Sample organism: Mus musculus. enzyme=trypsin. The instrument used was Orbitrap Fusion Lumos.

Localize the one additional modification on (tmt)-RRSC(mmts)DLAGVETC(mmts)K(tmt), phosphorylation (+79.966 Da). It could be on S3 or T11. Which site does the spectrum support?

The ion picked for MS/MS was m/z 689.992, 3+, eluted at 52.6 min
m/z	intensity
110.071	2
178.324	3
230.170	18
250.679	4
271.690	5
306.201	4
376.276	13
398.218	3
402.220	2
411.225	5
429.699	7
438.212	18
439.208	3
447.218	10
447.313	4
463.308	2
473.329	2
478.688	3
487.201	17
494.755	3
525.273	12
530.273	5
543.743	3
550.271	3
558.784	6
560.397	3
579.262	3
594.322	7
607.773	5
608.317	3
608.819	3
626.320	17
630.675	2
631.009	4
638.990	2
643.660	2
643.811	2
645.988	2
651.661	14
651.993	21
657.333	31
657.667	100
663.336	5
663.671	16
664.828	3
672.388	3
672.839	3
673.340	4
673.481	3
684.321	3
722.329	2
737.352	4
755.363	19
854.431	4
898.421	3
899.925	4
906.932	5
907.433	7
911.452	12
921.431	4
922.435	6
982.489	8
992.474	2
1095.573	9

Fits S3, not T11: y3 at 626.320, y4 at 755.363 and y6 at 911.452. S3 carries the modification: (tmt)-RRS(ph)C(mmts)DLAGVETC(mmts)K(tmt).

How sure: firm
Peak labels: 376.276 y1 +K(tmt), 525.273 y2 +C(mmts), 626.320 y3 +T, 755.363 y4 +E, 854.431 y5 +V, 911.452 y6 +G, 982.489 y7 +A, 1095.573 y8 +L, 271.690 b2++ +(tmt)-RR, 487.201 b5++ +S(ph)C(mmts)D, 543.743 b6++ +L, 579.262 b7++ +A, 607.773 b8++ +G, 737.352 y4-H2O, 306.201 b3-H3PO4++, 438.212 b5-H3PO4++, 478.688 b5-NH3++, 494.755 b6-H3PO4++, 530.273 b7-H3PO4++, 558.784 b8-H3PO4++, 672.839 b10-H3PO4++, 657.333 precursor-H3PO4+++, 684.321 precursor-NH3+++, 230.170 cleaved tag, 673.340 b10-H3PO4++ M+1